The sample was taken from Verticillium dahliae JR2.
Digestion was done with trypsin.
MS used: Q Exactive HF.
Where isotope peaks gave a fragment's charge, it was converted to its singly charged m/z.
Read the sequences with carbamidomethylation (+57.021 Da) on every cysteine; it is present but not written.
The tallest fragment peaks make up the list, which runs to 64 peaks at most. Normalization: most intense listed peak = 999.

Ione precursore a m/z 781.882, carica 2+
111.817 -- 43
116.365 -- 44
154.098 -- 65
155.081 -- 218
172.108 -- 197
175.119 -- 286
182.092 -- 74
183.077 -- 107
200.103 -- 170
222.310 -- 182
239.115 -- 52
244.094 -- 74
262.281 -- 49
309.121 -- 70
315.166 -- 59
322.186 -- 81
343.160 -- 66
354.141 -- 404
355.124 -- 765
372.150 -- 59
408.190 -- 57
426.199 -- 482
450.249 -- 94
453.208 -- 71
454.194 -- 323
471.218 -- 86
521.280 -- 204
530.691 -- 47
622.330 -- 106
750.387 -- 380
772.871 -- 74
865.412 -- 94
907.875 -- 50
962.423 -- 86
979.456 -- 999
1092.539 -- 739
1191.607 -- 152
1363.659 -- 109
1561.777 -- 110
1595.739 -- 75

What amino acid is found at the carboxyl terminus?
That is arginine (R).

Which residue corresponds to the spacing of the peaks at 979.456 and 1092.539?
The gap amounts to 113.083; the matching residue is leucine or isoleucine (L/I) at residue mass 113.084.

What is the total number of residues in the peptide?
Number of residues: 14.

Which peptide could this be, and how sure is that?
QAGDVINDQTAQFR - 99%

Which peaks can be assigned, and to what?
172.11 -> a2 | 175.12 -> y1 | 182.09 -> b2-H2O | 183.08 -> b2-NH3 | 200.10 -> b2 | 239.12 -> b3-H2O | 244.09 -> int. DQ | 322.19 -> y2 | 343.16 -> int. IND | 354.14 -> b4-H2O | 355.12 -> b4-NH3 | 372.15 -> b4 | 450.25 -> y3 | 453.21 -> b5-H2O | 454.19 -> b5-NH3 | 471.22 -> b5 | 521.28 -> y4 | 622.33 -> y5 | 750.39 -> y6 | 772.87 -> precursor-H2O++ | 865.41 -> y7 | 962.42 -> y8-NH3 | 979.46 -> y8 | 1092.54 -> y9 | 1191.61 -> y10 | 1363.66 -> y12

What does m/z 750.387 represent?
m/z 750.387 is y6: the last 6 residues (QTAQFR), charge 1+.

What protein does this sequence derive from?
Reticulon-like protein (BJF96_g3417, A0AA45ANW1), residues 239 to 252; it is shared, with other genes numbering 1.